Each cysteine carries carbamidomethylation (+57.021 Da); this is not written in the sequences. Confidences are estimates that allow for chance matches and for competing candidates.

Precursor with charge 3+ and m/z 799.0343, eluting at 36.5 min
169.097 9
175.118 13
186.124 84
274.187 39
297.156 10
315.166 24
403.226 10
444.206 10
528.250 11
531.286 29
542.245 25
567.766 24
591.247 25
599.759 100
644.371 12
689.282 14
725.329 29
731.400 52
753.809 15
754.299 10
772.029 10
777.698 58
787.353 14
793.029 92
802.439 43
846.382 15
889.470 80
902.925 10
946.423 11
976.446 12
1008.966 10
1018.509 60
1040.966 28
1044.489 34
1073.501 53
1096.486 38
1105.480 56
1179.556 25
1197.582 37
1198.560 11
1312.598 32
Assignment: not identified
Precursor neutral mass: 2394.081 Da

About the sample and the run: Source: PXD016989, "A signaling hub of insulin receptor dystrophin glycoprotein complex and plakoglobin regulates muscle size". Derived from Mus musculus. The sample: extract: anion exchange (Resource Q) protein complex fraction, SDS-PAGE lane in-gel digest. Digestion enzyme: trypsin. Acquired on Q Exactive with HCD.